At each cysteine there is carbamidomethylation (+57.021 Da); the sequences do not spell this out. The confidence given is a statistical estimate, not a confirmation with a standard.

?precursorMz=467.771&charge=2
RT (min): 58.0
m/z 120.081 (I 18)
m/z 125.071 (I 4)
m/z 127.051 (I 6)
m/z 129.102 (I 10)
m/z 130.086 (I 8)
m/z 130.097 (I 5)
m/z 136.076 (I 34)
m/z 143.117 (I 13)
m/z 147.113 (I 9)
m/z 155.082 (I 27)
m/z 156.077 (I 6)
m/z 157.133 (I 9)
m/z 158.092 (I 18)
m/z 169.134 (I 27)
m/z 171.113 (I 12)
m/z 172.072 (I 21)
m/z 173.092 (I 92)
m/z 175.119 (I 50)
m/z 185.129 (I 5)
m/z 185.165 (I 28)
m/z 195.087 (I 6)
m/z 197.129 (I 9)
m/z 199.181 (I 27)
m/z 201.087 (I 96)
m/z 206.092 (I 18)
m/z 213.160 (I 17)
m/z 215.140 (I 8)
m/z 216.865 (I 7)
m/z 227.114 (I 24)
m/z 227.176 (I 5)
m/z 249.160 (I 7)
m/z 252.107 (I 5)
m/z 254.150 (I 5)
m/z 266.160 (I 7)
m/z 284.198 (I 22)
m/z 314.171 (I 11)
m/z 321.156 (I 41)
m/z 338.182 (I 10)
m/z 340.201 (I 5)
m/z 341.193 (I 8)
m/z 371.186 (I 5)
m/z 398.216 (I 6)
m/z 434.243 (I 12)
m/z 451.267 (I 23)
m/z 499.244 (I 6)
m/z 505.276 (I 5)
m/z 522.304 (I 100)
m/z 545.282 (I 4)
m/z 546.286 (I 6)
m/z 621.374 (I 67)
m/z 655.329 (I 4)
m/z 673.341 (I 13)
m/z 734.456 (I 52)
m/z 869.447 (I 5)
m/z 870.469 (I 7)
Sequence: AELVALYR [high, 99%]
Modified residues: none
Molecular formula: C43H71N11O12
Theoretical neutral mass: 933.5284 Da
Share of listed intensity explained: 68%
Bond coverage: 6 of 7
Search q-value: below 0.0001
Taxon: Proteus mirabilis
Residues the ladder does not order: A1-E2
Fragment ions: 175.119 y1; 338.182 y2; 451.267 y3; 522.304 y4; 621.374 y5; 734.456 y6; 201.087 b2; 314.171 b3; 158.092 y1-NH3; 321.156 y2-NH3; 434.243 y3-NH3; 505.276 y4-NH3; 173.092 a2; 143.117 int. VA-CO; 157.133 int. AL-CO; 171.113 int. VA; 185.129 int. AL; 185.165 int. LV-CO; 213.160 int. LV; 284.198 int. LVA; 136.076 imm. Y

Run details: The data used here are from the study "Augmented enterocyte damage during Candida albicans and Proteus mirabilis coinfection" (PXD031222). The study's record names Candida albicans and Proteus mirabilis HI4320. The digesting enzyme was trypsin. Acquisition was done on Q Exactive HF.